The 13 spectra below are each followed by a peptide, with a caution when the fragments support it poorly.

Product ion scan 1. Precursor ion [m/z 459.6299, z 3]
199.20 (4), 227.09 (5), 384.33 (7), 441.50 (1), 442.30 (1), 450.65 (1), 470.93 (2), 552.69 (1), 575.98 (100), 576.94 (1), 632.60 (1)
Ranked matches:
1. ILPLPHIIDIPK(+8.01) (confidence 0.75)
Identified fragments: 199.20: a2+, 227.09: b2+, 470.93: y8++, 575.98: y10++

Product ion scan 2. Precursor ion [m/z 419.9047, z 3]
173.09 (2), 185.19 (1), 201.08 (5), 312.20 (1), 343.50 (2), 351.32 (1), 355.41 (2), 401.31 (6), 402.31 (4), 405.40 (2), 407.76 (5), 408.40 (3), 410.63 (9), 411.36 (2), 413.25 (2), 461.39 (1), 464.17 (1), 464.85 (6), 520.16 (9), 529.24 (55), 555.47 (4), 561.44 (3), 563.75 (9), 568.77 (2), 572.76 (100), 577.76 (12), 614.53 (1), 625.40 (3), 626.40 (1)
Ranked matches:
1. ISELENDK(+8.01)R(+10.01)K(+8.01) (confidence 0.70)
Identified fragments: 408.40: y6++, 529.24: y8++, 572.76: y4+

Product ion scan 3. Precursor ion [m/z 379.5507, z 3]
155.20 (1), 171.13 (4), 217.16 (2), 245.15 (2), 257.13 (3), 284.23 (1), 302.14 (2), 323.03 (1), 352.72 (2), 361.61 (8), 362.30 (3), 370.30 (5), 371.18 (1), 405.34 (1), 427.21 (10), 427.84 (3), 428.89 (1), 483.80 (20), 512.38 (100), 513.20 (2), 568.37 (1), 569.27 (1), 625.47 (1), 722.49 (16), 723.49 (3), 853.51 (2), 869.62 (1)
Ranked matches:
1. IGIMPGYIHK(+8.01) (confidence 0.99)
Elemental formula: C47[13C]6H85N11[15N]2O12S
Theoretical neutral mass: 1135.6303 Da
Identified fragments: 171.13: b2+, 257.13: b5++, 284.23: b3+, 361.61: y6++, 427.21: y7++, 483.80: y8++, 512.38: b5+ or y9++, 722.49: y6+, 723.49: y6+ 13C, 853.51: y7+

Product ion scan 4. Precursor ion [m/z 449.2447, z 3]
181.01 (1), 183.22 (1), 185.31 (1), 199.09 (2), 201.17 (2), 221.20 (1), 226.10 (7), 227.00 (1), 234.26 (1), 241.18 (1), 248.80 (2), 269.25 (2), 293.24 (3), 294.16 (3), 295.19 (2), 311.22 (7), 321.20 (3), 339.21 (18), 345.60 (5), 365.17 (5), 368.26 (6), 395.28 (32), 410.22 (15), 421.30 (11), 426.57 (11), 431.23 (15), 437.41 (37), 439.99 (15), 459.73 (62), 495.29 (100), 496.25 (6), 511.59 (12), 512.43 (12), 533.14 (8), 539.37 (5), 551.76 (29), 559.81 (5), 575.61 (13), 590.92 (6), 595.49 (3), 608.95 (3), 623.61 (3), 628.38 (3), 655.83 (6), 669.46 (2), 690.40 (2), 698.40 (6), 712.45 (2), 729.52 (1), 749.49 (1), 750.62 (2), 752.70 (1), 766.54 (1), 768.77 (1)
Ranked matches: unknown

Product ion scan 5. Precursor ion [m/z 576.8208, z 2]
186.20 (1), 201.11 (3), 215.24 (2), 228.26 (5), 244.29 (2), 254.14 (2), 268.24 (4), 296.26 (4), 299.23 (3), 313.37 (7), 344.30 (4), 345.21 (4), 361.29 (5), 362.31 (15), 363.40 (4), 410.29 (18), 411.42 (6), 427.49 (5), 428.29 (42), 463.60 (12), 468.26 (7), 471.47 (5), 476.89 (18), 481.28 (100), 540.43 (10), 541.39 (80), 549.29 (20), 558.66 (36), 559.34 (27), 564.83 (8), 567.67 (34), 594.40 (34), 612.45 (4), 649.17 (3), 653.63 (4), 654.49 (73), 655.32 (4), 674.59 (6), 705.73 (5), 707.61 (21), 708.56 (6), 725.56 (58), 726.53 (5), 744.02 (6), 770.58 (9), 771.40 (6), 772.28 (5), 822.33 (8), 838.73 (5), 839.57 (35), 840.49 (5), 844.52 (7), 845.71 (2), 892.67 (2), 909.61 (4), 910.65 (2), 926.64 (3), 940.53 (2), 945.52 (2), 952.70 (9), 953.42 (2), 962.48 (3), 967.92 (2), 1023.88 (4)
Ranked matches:
1. EALNALLDSAK(+8.01) (confidence 0.99)
Elemental formula: C43[13C]6H85N11[15N]2O18
Theoretical neutral mass: 1151.6278 Da
Identified fragments: 201.11: b2+, 313.37: y3+, 410.29: b4-H2O+ or y4-H2O+, 428.29: y4+ or b4+, 476.89: y9++, 481.28: b5-H2O+, 541.39: y5+, 567.67: p-H2O++, 594.40: b6-H2O+, 612.45: b6+, 654.49: y6+, 655.32: y6+ 13C, 707.61: b7-H2O+ or y7-H2O+, 725.56: y7+, 726.53: y7+ 13C, 839.57: y8+, 840.49: b8+, 909.61: b9-H2O+, 952.70: y9+

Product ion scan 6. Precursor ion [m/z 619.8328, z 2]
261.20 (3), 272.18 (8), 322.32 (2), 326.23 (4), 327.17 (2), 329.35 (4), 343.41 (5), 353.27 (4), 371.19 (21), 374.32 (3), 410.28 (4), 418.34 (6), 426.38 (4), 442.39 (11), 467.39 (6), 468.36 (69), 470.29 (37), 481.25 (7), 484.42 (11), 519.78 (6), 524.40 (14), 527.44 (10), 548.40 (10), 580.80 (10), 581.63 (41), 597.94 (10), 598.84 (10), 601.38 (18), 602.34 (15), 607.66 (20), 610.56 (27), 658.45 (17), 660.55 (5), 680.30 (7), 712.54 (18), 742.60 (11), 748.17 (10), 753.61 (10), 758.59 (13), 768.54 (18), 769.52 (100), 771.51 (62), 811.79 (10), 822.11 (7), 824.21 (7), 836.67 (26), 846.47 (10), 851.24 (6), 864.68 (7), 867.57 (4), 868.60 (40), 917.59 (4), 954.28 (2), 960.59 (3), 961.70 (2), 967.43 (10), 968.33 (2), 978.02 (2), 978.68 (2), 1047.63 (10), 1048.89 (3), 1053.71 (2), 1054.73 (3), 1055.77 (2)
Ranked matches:
1. GDVVVGMLPWR(+10.01) (confidence 0.99)
Elemental formula: C50[13C]6H89N11[15N]4O14S
Theoretical neutral mass: 1237.6517 Da
Identified fragments: 272.18: b3+, 343.41: a4+, 371.19: y2+ or b4+, 442.39: a5+, 468.36: y3+, 470.29: b5+, 484.42: y8++, 527.44: b6+, 581.63: y4+, 658.45: b7+, 712.54: y5+, 769.52: y6+, 771.51: b8+, 868.60: y7+, 1054.73: b10+, 1055.77: b10+ 13C

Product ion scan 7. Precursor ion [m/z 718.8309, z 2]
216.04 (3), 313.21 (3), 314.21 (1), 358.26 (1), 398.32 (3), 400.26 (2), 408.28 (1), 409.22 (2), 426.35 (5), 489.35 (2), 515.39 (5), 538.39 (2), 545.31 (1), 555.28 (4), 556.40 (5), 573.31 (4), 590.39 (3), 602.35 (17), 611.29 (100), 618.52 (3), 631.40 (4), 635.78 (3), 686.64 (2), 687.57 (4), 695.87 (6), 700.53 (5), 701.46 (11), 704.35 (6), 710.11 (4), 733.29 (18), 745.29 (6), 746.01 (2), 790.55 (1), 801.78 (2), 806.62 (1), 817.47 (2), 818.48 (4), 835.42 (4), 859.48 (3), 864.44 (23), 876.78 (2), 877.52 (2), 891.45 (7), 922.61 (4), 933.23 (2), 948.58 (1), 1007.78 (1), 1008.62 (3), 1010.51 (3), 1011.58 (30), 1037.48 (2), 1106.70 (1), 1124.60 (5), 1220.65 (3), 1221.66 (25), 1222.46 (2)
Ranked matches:
1. TNPIFMMSDSGAR(+10.01) (confidence 0.99)
Elemental formula: C53[13C]6H95N13[15N]4O20S2
Theoretical neutral mass: 1435.6463 Da
Identified fragments: 216.04: b2+, 398.32: a4+, 400.26: y4+, 426.35: b4+, 515.39: y5+, 555.28: b5-H2O+, 556.40: b5-NH3+, 573.31: b5+, 602.35: y6+, 611.29: y11++, 687.57: b6-NH3+, 704.35: b6+, 710.11: p-H2O++, 733.29: y7+, 817.47: b7-H2O+, 818.48: b7-NH3+, 835.42: b7+, 864.44: y8+, 922.61: b8+, 1011.58: y9+, 1037.48: b9+, 1221.66: y11+

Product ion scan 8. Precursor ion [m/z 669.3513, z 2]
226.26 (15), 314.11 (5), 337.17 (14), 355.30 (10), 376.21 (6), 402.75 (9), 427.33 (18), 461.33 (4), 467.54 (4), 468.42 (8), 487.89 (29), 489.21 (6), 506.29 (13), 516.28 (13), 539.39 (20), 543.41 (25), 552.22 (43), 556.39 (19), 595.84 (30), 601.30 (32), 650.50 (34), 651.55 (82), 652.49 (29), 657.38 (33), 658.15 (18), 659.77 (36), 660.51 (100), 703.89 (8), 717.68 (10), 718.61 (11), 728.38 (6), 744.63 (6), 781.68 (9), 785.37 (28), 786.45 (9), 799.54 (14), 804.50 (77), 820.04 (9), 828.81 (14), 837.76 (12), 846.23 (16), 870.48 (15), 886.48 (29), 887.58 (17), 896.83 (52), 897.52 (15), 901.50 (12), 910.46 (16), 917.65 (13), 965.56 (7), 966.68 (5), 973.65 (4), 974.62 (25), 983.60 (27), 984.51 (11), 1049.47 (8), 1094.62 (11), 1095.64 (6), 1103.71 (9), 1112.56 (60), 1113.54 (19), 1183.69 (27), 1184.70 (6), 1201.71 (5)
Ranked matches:
1. FSEGLHQAIEAK(+8.01) (confidence 0.99)
Elemental formula: C53[13C]6H92N14[15N]2O19
Theoretical neutral mass: 1336.6867 Da
Identified fragments: 226.26: y2+, 355.30: y3+, 402.75: y7++, 468.42: y4+, 487.89: y9++, 506.29: a5+, 516.28: b5-H2O+, 539.39: y5+, 552.22: y10++, 595.84: y11++, 660.51: p-H2O++, 799.54: b7+, 804.50: y7+, 870.48: b8+, 917.65: y8+, 965.56: b9-H2O+, 974.62: y9+, 983.60: b9+, 984.51: b9+ 13C, 1094.62: b10-H2O+, 1103.71: y10+, 1112.56: b10+, 1113.54: b10+ 13C, 1183.69: b11+, 1184.70: b11+ 13C

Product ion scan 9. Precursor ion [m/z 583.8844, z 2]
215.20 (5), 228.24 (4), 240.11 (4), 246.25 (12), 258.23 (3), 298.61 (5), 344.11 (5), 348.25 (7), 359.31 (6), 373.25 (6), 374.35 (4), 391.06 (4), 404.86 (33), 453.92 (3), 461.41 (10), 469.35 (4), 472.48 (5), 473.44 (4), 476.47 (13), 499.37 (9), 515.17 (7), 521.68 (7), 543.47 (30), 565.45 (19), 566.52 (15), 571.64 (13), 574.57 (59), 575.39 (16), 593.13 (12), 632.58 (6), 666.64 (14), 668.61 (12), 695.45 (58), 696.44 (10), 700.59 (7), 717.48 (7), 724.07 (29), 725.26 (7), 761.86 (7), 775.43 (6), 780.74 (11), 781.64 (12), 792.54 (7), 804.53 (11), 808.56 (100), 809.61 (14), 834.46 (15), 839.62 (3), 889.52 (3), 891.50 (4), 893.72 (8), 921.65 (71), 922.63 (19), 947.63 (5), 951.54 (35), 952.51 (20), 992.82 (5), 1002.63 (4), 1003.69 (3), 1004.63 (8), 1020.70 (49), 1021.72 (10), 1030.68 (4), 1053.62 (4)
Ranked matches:
1. (+57.02)-RATIPVLIVK (confidence 0.50)
Identified fragments: 228.24: y2-H2O+, 246.25: y2+, 359.31: y3+, 404.86: b7++, 461.41: b8++, 472.48: y4+, 499.37: b4+, 571.64: y5+, 574.57: p-H2O++, 668.61: y6+, 695.45: b6+, 696.44: b6+ 13C, 781.64: y7+, 808.56: b7+, 809.61: b7+ 13C, 921.65: b8+, 922.63: b8+ 13C, 1002.63: b9-H2O+, 1020.70: b9+, 1021.72: b9+ 13C

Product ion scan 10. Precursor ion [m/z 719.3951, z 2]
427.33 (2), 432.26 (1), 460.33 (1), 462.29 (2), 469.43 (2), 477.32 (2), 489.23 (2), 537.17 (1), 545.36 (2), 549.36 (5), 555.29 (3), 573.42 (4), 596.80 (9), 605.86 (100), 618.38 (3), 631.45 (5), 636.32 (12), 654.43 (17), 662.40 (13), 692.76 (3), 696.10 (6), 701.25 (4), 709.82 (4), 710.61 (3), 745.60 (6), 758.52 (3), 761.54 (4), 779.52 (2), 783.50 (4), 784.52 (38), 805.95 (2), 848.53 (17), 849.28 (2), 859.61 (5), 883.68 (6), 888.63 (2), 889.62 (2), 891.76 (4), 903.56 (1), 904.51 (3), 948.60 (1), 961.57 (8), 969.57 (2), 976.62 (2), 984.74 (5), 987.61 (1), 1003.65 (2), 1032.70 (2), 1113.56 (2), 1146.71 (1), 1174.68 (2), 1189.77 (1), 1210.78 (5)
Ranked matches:
1. GGLPETVPAFTVNK(+8.01) (confidence 0.99)
Elemental formula: C59[13C]6H104N14[15N]2O20
Theoretical neutral mass: 1436.7755 Da
Identified fragments: 469.43: y4+, 555.29: b6+, 596.80: y11-H2O++, 605.86: y11++, 636.32: b7-H2O+, 654.43: b7+, 662.40: y12++, 784.52: y7+, 883.68: y8+, 969.57: b10+, 984.74: y9+, 1210.78: y11+

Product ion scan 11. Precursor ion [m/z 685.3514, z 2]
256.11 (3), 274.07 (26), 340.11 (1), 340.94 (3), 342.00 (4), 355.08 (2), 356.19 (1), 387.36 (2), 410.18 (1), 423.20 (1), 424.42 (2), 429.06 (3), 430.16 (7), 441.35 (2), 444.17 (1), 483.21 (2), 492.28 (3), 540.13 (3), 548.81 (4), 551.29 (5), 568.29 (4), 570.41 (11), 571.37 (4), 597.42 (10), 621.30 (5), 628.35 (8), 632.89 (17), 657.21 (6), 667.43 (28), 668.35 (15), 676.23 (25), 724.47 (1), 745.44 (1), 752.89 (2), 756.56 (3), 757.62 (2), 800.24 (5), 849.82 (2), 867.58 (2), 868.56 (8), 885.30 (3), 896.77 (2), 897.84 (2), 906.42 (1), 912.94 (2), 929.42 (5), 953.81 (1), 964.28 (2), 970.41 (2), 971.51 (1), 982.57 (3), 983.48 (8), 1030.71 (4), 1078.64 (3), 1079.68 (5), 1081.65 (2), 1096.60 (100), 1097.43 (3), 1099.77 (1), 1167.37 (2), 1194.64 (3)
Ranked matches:
1. NPQTGKEIDIPAS (confidence 0.99)
Elemental formula: C58H96N16O22
Theoretical neutral mass: 1368.6885 Da
Identified fragments: 256.11: y3-H2O+, 274.07: y3+, 387.36: y4+, 597.42: y6-H2O+ or b11++, 628.35: y12++, 632.89: b12++, 676.23: p-H2O++, 868.56: b8+, 929.42: y9+, 983.48: b9+, 1030.71: y10+, 1078.64: b10-H2O+, 1079.68: b10-NH3+, 1096.60: b10+, 1097.43: b10+ 13C

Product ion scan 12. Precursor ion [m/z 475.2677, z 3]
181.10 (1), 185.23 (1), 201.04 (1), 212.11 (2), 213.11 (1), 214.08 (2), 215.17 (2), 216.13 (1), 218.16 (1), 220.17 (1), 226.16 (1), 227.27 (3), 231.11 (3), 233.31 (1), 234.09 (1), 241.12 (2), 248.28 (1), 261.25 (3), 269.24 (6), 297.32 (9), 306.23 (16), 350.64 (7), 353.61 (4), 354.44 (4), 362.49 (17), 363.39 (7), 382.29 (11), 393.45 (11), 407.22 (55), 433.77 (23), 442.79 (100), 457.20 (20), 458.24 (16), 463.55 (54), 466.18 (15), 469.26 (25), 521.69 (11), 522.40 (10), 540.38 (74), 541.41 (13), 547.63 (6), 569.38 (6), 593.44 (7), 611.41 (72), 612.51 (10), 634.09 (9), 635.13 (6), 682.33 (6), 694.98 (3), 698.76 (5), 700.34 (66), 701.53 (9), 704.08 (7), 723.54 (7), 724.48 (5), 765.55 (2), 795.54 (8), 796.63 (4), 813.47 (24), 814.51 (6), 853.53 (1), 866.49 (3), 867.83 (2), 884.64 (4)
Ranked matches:
1. QTLVEEIAASINK(+8.01) (confidence 0.99)
Elemental formula: C55[13C]6H106N14[15N]2O22
Theoretical neutral mass: 1422.7810 Da
Identified fragments: 269.24: y2+, 297.32: y6-H2O++, 306.23: y6++, 350.64: b6++, 382.29: y3+, 407.22: b7++, 433.77: b8-H2O++, 442.79: b8++, 521.69: b10++, 540.38: y5+, 569.38: b11-H2O++, 611.41: y6+, 612.51: y6+ 13C, 682.33: b6-H2O+, 700.34: b6+, 701.53: b6+ 13C, 795.54: b7-H2O+, 796.63: b7-H2O+ 13C, 813.47: b7+, 814.51: b7+ 13C, 853.53: y8+, 866.49: b8-H2O+, 884.64: b8+

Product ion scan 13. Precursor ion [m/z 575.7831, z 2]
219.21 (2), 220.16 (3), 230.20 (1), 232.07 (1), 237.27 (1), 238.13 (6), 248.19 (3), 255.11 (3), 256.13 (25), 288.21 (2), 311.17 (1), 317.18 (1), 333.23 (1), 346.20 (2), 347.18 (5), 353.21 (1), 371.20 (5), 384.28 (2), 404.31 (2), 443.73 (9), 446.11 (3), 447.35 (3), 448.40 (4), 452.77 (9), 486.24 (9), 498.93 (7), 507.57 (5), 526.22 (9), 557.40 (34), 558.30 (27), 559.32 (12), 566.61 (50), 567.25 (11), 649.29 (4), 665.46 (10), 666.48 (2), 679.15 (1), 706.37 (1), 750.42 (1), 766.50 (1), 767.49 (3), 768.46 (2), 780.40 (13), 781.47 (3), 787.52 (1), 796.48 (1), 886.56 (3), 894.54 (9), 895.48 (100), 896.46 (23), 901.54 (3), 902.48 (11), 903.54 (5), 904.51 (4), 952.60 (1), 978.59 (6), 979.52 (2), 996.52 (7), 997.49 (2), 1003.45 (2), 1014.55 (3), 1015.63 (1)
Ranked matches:
1. VFHR(+10.01)DDDTK(+8.01) (confidence 0.99)
Elemental formula: C36[13C]12H73N9[15N]6O17
Theoretical neutral mass: 1149.5534 Da
Identified fragments: 238.13: y2-H2O+, 256.13: y2+, 371.20: y3+, 443.73: y7-H2O++, 452.77: y7++, 486.24: y4+, 526.22: y8++, 566.61: p-H2O++, 665.46: b5+, 666.48: b5+ 13C, 767.49: y6+, 768.46: y6+ 13C, 780.40: b6+, 781.47: b6+ 13C, 886.56: y7-H2O+, 895.48: b7+, 896.46: b7+ 13C, 978.59: b8-H2O+, 996.52: b8+, 997.49: b8+ 13C

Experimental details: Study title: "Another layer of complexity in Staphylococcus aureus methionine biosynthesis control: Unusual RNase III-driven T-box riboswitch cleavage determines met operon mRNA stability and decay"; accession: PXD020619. The material is from Staphylococcus aureus subsp. aureus str. Newman. Digestion protease: trypsin. Fragment masses are of low resolution, good to about 0.5 m/z.